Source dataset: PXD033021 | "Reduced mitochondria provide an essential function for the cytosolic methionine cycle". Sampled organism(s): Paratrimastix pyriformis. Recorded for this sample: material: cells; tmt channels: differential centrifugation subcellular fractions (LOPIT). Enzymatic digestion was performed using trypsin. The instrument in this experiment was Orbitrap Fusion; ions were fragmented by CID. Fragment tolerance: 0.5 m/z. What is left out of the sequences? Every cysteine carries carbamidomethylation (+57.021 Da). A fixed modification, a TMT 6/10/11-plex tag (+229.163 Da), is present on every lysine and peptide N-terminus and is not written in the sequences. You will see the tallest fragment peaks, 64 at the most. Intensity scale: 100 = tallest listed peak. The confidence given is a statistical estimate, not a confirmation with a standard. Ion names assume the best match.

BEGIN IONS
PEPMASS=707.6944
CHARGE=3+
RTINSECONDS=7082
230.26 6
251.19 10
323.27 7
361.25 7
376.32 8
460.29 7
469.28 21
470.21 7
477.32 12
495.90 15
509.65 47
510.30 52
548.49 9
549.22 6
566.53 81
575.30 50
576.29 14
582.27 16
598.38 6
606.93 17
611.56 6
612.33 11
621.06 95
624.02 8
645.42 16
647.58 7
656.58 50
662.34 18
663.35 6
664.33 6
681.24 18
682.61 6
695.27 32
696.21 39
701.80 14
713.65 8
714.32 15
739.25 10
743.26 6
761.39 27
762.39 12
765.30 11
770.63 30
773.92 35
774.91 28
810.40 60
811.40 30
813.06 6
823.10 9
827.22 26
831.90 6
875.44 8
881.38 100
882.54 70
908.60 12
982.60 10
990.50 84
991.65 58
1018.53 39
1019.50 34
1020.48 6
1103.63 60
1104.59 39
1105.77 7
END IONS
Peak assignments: 469.28 [y3], 582.27 [y4], 695.27 [y5], 810.40 [y6], 881.38 [y7], 1018.53 [y8], 509.65 [y8^2+], 566.53 [y9^2+], 624.02 [y10^2+], 681.24 [y11^2+], 773.92 [y13^2+], 831.90 [y14^2+], 361.25 [b1], 460.29 [b2], 575.30 [b3], 662.34 [b4], 761.39 [b5], 875.44 [b6], 990.50 [b7], 495.90 [b7^2+], 1103.63 [b8], 621.06 [b9^2+], 656.58 [b10^2+], 714.32 [b11^2+], 770.63 [b12^2+], 827.22 [b13^2+], 908.60 [b14^2+], 701.80 [precursor-18^3+], 470.21 [y3 13C], 576.29 [b3 13C], 663.35 [b4 13C], 762.39 [b5 13C], 811.40 [y6 13C], 882.54 [y7 13C], 991.65 [b7 13C], 1104.59 [b8 13C]
Match: MVDSVNDLHADLIYMR 99%
Mods: only the fixed ones; Monoisotopic mass: 2120.0597 Da; Explained intensity: 77%; Bond coverage: 14 of 15; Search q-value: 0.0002; From protein: Emp24/gp25L/p24 family protein (PAPYR_7325, A0ABQ8UFQ6); Position in protein: 141-156; Species: Paratrimastix pyriformis